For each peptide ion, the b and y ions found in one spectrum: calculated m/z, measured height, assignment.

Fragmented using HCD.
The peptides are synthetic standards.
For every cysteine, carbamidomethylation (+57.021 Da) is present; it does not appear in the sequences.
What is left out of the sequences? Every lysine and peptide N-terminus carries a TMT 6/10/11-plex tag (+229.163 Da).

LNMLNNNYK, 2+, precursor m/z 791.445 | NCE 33
343.2543,100 [b1];
376.2757,93 [y1];
457.2972,79 [b2];
539.3391,48 [y2];
588.3377,85 [b3];
620.3213,3 [y8 2+];
653.3820,38 [y3];
701.4218,60 [b4];
767.4249,43 [y4];
815.4647,37 [b5];
881.4678,71 [y5];
929.5076,23 [b6];
994.5519,37 [y6];
1043.5505,27 [b7];
1125.5924,22 [y7];
1206.6139,22 [b8];
1239.6354,53 [y8]

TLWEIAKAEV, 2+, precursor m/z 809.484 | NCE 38
331.2179,92 [b1];
444.3019,89 [b2];
630.3813,45 [b3];
650.9051,71 [b7 2+];
675.4238,38 [y4];
686.4236,40 [b8 2+];
746.4610,57 [y5];
750.9449,59 [b9 2+];
759.4238,100 [b4];
859.5450,44 [y6];
872.5079,44 [b5];
943.5450,35 [b6];
988.5876,41 [y7];
1174.6670,41 [y8];
1287.7510,24 [y9]

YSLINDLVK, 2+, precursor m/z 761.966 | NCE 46
376.2757,58 [y1];
393.2336,59 [b1];
475.3441,22 [y2];
480.2656,100 [b2];
588.4282,22 [y3];
593.3496,53 [b3];
703.4551,5 [y4];
706.4337,17 [b4];
817.4981,7 [y5];
820.4766,8 [b5];
930.5822,2 [y6];
935.5035,40 [b6];
1048.5876,3 [b7];
1130.6982,1 [y8];
1147.6560,1 [b8]

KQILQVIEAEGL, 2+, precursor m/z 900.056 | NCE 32
132.1019,3 [y1];
189.1234,4 [y2];
318.1660,2 [y3];
389.2031,2 [y4];
518.2457,1 [y5];
584.8945,100 [b6 2+];
587.4281,4 [b1];
641.4366,50 [b7 2+];
705.9579,71 [b8 2+];
715.4867,3 [b2];
741.4764,29 [b9 2+];
805.9977,17 [b10 2+];
828.5707,4 [b3];
834.5084,5 [b11 2+];
941.6548,4 [b4];
1069.7134,7 [b5];
1168.7819,6 [b6];
1281.8658,3 [b7];
1410.9084,1 [b8]

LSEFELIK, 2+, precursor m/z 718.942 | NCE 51
343.2543,76 [b1];
376.2757,49 [y1];
430.2863,60 [b2];
489.3598,17 [y2];
559.3289,100 [b3];
602.4438,8 [y3];
706.3973,36 [b4];
731.4865,2 [y4];
835.4399,31 [b5];
878.5549,1 [y5];
948.5240,2 [b6]

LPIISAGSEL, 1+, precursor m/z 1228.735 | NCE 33
343.2543,100 [b1];
405.1980,1 [y4];
440.3070,15 [b2];
476.2351,2 [y5];
553.3911,57 [b3];
563.2672,6 [y6];
666.4752,53 [b4];
676.3512,4 [y7];
753.5072,33 [b5];
824.5443,17 [b6];
881.5658,12 [b7];
886.4880,16 [y9];
968.5978,10 [b8];
1097.6404,12 [b9]

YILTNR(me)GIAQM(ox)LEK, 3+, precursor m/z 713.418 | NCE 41
376.2757,90 [y1];
393.2336,100 [b1];
502.8082,11 [b6 2+];
505.3183,62 [y2];
506.3176,87 [b2];
531.3189,5 [b7 2+];
587.8609,8 [b8 2+];
618.4024,51 [y3];
619.4017,74 [b3];
623.3795,11 [b9 2+];
687.4088,26 [b10 2+];
720.4493,37 [b4];
765.4378,5 [y4];
817.4685,4 [b12 2+];
834.4922,27 [b5];
1746.0145,6 [y13];
1762.9723,17 [b13]

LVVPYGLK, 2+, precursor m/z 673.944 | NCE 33
343.2543,37 [b1];
376.2757,16 [y1];
403.7523,3 [y5 2+];
442.3227,64 [b2];
453.2865,1 [y6 2+];
489.3598,4 [y2];
541.3911,86 [b3];
546.3813,12 [y3];
709.4446,6 [y4];
801.5072,3 [b5];
806.4974,100 [y5];
858.5287,2 [b6];
905.5658,21 [y6];
971.6127,3 [b7];
1004.6342,14 [y7]

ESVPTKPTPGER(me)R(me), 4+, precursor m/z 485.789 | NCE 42
180.1293,34 [y2 2+];
189.1346,61 [y1];
321.6877,22 [y5 2+];
359.2128,28 [b1];
359.2514,5 [y2];
372.2105,2 [y6 2+];
420.7379,20 [y7 2+];
446.2448,90 [b2];
465.9464,17 [y10 3+];
498.9700,3 [y11 3+];
545.3132,100 [b3];
550.8394,51 [b6 2+];
584.6734,3 [b12 3+];
599.3669,3 [y8 2+];
642.3660,22 [b4];
649.8907,9 [y9 2+];
698.4171,22 [y10 2+];
743.4158,12 [y6];
791.4481,7 [b11 2+];
840.4686,10 [y7]

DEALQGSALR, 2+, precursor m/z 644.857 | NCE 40
175.1190,100 [y1];
288.2030,7 [y2];
345.1971,51 [b1];
359.2401,7 [y3];
474.2397,41 [b2];
503.2936,14 [y5];
545.2769,65 [b3];
631.3522,14 [y6];
658.3609,48 [b4];
744.4363,10 [y7];
786.4195,21 [b5];
815.4734,24 [y8];
843.4410,14 [b6];
930.4730,22 [b7];
944.5160,32 [y9];
1001.5101,14 [b8]